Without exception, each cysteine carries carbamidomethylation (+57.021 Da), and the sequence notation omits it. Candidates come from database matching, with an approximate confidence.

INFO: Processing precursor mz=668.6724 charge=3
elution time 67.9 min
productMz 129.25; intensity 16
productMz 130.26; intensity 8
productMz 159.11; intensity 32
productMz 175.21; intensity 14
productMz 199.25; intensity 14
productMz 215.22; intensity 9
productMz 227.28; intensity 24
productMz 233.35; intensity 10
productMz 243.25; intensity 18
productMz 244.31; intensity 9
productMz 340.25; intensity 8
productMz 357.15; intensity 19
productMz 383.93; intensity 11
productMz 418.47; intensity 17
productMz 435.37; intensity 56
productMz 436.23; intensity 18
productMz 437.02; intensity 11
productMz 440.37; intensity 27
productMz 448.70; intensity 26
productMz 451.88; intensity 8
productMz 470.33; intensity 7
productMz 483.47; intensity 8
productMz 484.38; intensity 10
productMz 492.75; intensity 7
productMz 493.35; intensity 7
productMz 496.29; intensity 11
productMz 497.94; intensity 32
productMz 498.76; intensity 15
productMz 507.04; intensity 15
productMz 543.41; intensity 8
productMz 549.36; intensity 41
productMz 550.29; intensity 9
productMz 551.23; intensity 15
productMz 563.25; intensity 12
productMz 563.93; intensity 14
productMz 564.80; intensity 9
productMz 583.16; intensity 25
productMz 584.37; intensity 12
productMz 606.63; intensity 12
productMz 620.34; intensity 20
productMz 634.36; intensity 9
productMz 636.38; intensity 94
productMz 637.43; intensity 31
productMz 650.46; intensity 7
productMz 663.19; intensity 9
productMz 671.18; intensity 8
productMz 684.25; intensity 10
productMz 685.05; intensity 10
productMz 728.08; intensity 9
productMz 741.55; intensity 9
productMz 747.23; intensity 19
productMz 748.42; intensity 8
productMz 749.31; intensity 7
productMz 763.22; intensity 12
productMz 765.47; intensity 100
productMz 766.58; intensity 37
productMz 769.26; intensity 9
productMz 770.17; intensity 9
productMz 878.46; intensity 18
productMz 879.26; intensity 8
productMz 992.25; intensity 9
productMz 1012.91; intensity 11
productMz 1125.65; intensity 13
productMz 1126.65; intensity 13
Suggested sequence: KDPELWGSVLLESN[+0.9840]PYR, probability 45% / KDPELWGSVLLESNPYR at M+1, probability 15%
Deamidation and a 13C precursor both add about 1 Da.
Explained peaks (first sequence): 159.11 [imm(W)], 175.21 [y1+], 383.93 [y6++], 435.37 [y3+], 436.23 [y3+ isotope], 440.37 [y7++], 470.33 [b4+], 497.94 [b9-H2O++], 507.04 [b9++], 620.34 [y5-NH3+ or b11++], 637.43 [y5+], 728.08 [b13++], 741.55 [a6+], 1125.65 [b10+]

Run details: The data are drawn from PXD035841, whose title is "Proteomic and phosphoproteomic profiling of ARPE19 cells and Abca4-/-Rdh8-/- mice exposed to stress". The study's record names Homo sapiens and Mus musculus. Experimental condition: genotype: Abca4-/-Rdh8-/- double knockout; material: retina. The proteins underwent trypsin digestion. These are HCD spectra acquired on Orbitrap Fusion Lumos. Fragment tolerance: 0.5 m/z.